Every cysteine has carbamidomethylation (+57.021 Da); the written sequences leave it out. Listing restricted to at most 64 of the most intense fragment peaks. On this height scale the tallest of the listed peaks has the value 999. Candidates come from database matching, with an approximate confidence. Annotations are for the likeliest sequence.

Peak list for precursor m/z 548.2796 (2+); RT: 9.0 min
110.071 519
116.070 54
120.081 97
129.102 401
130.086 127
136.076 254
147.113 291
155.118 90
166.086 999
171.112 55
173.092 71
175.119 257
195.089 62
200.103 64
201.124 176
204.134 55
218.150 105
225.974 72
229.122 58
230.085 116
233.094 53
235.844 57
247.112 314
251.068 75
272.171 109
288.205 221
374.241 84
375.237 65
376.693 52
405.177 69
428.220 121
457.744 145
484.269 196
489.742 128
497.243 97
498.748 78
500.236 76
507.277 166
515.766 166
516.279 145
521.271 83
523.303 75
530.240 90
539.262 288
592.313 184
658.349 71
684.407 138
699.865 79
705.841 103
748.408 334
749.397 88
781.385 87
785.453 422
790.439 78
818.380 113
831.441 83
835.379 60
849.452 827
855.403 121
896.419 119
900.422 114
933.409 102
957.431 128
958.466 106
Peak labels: y9 (849.452) | y9-CH4SO (785.453) | y1-H2O (129.102) | y8 (748.408) | b2 (247.112) | y1 (147.113) | y6 (592.313) | y2-NH3 (201.124) | p-CH4SO 2+ (516.279) | y8-CH4SO (684.407) | y10-H2O 2+ (489.742) | y1-NH3 (130.086) | y2 (218.150) | y4 (374.241) | y5 (521.271) | y9-H2O (831.441) | y10 2+ (498.748) | b4 (405.177)
Top candidate: VM[Oxidation]TGVAM[Oxidation]GVAK
Match confidence: 99%
Mods: oxidation on M2 and oxidation on M7; Chemical formula: C45H82N12O15S2; Calculated monoisotopic mass: 1094.5464 Da; Explained intensity: 39%; Backbone bonds with an ion: 9 of 10; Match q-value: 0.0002; Measured neutral mass: 1094.545 Da; Order not shown by the fragments: G8-V9

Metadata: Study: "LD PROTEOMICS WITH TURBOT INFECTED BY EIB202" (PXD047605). The sample was taken from Scophthalmus maximus. Experimental condition: material: liver lipid droplets; time: 48 hours post-injection; treatment: PBS injection (control). Peptides were generated by digestion with trypsin. These are HCD spectra acquired on Q Exactive HF.